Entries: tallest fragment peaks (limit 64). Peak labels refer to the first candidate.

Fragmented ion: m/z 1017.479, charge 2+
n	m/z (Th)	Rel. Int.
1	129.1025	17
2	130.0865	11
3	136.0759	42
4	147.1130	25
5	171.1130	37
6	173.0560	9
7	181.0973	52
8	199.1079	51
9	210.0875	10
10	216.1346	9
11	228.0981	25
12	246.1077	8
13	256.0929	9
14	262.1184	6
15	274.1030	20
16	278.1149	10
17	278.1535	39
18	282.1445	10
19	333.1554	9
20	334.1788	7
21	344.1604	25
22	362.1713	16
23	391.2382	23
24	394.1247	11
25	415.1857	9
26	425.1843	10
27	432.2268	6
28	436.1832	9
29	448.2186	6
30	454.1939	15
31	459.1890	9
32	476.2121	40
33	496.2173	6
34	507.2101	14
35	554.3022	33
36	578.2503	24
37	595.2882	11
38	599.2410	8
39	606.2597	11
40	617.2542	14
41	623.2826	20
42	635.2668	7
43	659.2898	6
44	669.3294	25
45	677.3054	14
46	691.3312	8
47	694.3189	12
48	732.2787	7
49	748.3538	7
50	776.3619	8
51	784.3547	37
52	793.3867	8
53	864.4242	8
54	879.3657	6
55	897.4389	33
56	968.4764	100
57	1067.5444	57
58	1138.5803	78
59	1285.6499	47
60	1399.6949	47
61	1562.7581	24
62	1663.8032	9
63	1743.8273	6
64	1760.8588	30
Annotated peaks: y(1)-18 129.1025 | y(1)-17 130.0865 | immonium Y 136.0759 | y(1) 147.1130 | int AV 171.1130 | b(2) 173.0560 | int TP-18 181.0973 | int TP 199.1079 | a(3) 246.1077 | b(3)-18 256.0929 | int NF 262.1184 | b(3) 274.1030 | int YN 278.1149 | y(2) 278.1535 | int NFA 333.1554 | int PTY-18 344.1604 | int PTY 362.1713 | y(3) 391.2382 | int DDY 394.1247 | int AIDD 415.1857 | int YNF 425.1843 | int NFAV 432.2268 | b(5)-18 454.1939 | int PTYN 476.2121 | int YNFA 496.2173 | int IDDY 507.2101 | y(4) 554.3022 | b(6)-18 617.2542 | int PTYNF 623.2826 | b(6) 635.2668 | y(5) 669.3294 | int PTYNFA 694.3189 | b(7)-17 732.2787 | y(6) 784.3547 | y(7) 897.4389 | y(8) 968.4764 | y(9) 1067.5444 | y(10) 1138.5803 | y(11) 1285.6499 | y(12) 1399.6949 | y(13) 1562.7581 | y(14) 1663.8032 | y(15)-17 1743.8273 | y(15) 1760.8588
Peptide call: DGTPTYNFAVAIDDYLMK [99%]
Molecular formula: C92H136N20O30S | Matched intensity: 84% | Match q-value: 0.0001

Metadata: Origin (species): Bacillus subtilis subsp. subtilis str. 168. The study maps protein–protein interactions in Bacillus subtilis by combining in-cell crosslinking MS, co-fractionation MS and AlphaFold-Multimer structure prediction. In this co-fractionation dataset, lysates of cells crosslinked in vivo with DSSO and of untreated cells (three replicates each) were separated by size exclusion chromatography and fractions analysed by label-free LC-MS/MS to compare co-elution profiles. Sample details: strain: 168. Proteins were subjected to digestion with trypsin. Note that the instrument was Q Exactive.